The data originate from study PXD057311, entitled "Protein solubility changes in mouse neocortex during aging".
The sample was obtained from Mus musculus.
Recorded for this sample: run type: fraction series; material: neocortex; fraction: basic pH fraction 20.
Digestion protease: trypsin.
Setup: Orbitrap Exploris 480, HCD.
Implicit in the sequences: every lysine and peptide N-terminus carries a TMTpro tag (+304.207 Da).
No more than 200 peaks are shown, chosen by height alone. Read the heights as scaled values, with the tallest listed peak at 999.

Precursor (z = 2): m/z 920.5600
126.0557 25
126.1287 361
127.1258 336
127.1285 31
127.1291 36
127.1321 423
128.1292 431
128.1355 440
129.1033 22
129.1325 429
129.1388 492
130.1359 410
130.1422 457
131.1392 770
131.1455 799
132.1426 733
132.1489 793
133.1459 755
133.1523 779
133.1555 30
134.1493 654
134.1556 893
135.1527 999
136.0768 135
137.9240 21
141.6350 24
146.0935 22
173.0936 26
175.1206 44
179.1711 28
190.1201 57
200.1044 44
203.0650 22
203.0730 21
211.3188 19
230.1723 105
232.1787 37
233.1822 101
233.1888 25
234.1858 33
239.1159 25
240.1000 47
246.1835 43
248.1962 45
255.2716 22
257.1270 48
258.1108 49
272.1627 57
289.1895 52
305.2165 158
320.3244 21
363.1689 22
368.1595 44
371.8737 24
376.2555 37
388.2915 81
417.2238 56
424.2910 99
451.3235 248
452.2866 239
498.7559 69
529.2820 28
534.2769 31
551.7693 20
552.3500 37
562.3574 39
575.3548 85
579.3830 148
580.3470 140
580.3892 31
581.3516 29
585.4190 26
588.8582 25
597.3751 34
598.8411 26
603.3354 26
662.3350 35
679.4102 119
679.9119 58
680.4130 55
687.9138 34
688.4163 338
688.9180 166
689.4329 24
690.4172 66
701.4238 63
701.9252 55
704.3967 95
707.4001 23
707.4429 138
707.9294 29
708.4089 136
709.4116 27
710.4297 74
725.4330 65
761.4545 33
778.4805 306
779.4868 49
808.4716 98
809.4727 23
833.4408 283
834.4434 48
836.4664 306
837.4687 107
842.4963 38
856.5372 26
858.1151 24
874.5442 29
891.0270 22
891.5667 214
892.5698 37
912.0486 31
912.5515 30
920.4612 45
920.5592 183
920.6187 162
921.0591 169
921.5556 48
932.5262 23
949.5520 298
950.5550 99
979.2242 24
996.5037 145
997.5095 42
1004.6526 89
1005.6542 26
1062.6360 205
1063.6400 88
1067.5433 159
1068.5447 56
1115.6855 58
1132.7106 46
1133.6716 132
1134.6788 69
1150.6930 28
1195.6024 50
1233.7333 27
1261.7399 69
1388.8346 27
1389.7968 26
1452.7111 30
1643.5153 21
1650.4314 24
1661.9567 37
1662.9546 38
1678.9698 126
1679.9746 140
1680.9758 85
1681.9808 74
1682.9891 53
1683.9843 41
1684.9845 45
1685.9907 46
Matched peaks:
- reporter, 126.13
- reporter, 127.13
- reporter, 127.13
- reporter, 127.13
- reporter, 127.13
- reporter, 128.13
- reporter, 128.14
- reporter, 129.13
- reporter, 129.14
- reporter, 130.14
- reporter, 130.14
- reporter, 131.14
- reporter, 131.15
- reporter, 132.14
- reporter, 132.15
- reporter, 133.15
- reporter, 133.15
- reporter, 133.16
- reporter, 134.15
- reporter, 134.16
- reporter, 135.15
- internal-AQ, 200.10
- internal-QQ, 257.13
- intact tag, 305.22
- a(1), 424.29
- y(1), 451.32
- b(1), 452.29
- a(2), 552.35
- y(2)-NH3, 562.36
- y(2), 579.38
- b(2), 580.35
- y(2) iso1, 580.39
- b(2) iso1, 581.35
- y(3)-H2O, 689.43
- y(3)-NH3, 690.42
- y(3), 707.44
- b(3), 708.41
- b(3) iso1, 709.41
- y(4)-NH3, 761.45
- y(4), 778.48
- y(4) iso1, 779.49
- a(4), 808.47
- a(4) iso1, 809.47
- b(4), 836.47
- b(4) iso1, 837.47
- y(5)-NH3, 874.54
- y(5), 891.57
- y(5) iso1, 892.57
- p-NH3++, 912.05
- p-NH3++ iso1, 912.55
- p++, 920.56
- p++ iso1, 921.06
- a(5), 921.56
- b(5)-NH3, 932.53
- b(5), 949.55
- b(5) iso1, 950.56
- y(6), 1004.65
- y(6) iso1, 1005.65
- b(6), 1062.64
- b(6) iso1, 1063.64
- y(7)-NH3, 1115.69
- y(7), 1132.71
- b(7), 1133.67
- b(7) iso1, 1134.68
- a(8), 1233.73
- b(8), 1261.74
- y(9), 1388.83
- b(9), 1389.80
Hits:
  FQQQILAQQK (confidence 0.99)
Modifications: only the fixed ones | Chemical formula: C71[13C]14H140N18[15N]4O22 | Mass error: +10.4 ppm | Matched intensity: 76% | Bond coverage: 9 of 9 | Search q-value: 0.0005 | Organism: Mus musculus | Observed mass: 1839.105 Da | Order not fixed by the main ion series: none